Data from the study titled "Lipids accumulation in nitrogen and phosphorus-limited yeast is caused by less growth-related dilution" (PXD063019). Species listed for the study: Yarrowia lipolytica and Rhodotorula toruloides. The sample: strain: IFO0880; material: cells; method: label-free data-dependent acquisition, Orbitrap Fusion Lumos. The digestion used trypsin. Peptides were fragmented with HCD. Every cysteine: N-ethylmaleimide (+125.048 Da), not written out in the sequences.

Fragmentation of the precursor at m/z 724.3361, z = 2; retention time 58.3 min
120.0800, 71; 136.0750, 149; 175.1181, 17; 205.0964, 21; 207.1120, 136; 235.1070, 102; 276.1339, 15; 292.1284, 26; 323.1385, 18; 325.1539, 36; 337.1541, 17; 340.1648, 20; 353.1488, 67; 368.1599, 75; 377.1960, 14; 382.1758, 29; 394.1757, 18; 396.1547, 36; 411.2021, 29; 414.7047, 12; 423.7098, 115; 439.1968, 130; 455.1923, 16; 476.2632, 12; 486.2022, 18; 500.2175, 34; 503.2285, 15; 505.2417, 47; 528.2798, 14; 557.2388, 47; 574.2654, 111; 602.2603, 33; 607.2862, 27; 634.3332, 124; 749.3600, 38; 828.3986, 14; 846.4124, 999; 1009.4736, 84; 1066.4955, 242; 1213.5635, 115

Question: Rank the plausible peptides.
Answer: AYFGYPDGTVMAR
Confidence: high

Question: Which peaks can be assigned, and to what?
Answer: 175.1181 = y1 | 377.1960 = y3 | 476.2632 = y4 | 634.3332 = y6 | 749.3600 = y7 | 846.4124 = y8 | 423.7098 = y8^2 | 1009.4736 = y9 | 505.2417 = y9^2 | 1066.4955 = y10 | 1213.5635 = y11 | 607.2862 = y11^2 | 235.1070 = b2 | 382.1758 = b3 | 439.1968 = b4 | 602.2603 = b5 | 828.3986 = y8-18 | 414.7047 = y8-18^2 | 207.1120 = a2 | 411.2021 = a4 | 574.2654 = a5 | 205.0964 = internal-FG | 368.1599 = internal-YFG | 120.0800 = immonium F | 136.0750 = immonium Y

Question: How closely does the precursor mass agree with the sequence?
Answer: The calculated value is m/z 724.3374, and the resulting error is -1.8 ppm.

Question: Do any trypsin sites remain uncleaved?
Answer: There are none.

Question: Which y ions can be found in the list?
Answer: y1, y3, y4, y6, y7, y8, y9, y10 and y11.